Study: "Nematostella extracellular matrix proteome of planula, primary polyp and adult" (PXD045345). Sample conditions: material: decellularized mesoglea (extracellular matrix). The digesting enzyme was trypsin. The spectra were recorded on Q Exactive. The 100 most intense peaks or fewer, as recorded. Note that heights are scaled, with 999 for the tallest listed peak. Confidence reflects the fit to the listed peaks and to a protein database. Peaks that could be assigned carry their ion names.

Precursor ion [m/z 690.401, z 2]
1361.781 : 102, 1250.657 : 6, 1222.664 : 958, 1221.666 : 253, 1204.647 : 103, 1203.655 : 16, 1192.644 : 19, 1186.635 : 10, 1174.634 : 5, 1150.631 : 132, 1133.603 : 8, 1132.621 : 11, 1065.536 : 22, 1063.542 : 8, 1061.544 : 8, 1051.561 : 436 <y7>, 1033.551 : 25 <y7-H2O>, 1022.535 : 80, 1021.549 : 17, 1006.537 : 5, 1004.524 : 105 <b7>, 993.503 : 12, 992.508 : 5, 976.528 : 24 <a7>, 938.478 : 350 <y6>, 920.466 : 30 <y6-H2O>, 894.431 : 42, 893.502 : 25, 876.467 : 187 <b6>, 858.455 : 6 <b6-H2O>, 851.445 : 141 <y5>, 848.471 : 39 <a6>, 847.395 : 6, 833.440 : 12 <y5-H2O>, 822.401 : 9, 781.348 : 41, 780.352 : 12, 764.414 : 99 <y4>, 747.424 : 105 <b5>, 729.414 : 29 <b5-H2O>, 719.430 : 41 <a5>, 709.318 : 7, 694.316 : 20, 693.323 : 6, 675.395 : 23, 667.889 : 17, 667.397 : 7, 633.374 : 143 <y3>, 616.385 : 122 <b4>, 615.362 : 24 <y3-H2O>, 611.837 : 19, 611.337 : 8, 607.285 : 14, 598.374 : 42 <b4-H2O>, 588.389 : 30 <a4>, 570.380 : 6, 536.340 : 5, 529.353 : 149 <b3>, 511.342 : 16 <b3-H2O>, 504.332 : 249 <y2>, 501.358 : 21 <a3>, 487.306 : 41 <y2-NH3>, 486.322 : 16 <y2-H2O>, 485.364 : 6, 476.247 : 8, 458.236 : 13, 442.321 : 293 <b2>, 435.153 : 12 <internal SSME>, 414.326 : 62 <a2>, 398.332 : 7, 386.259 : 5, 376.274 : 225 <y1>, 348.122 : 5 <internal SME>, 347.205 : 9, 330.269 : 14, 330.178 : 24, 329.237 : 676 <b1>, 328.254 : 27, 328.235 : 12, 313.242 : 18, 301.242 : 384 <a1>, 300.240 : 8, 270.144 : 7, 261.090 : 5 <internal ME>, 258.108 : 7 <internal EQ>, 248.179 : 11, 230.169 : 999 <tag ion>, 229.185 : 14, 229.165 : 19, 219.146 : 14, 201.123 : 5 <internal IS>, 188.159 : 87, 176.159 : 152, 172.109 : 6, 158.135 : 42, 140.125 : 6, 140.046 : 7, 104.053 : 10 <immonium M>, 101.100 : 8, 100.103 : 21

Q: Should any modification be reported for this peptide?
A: The answer is yes: a TMT 6/10/11-plex tag on the N-terminus and a TMT 6/10/11-plex tag on K8.

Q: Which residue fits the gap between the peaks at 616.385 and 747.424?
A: Spacing 131.039 -> methionine (M), residue mass 131.040.

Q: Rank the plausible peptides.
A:
1) (tmt)-VISSMEQK(tmt), almost certain, 99%

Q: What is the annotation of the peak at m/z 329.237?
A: At m/z 329.237 the ion is b1, which denotes the first residue (V), charge 1+.

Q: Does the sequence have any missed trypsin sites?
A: Count: 0.

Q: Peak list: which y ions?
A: y1, y2, y3, y4, y5, y6 and y7.

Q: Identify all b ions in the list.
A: b1, b2, b3, b4, b5, b6 and b7.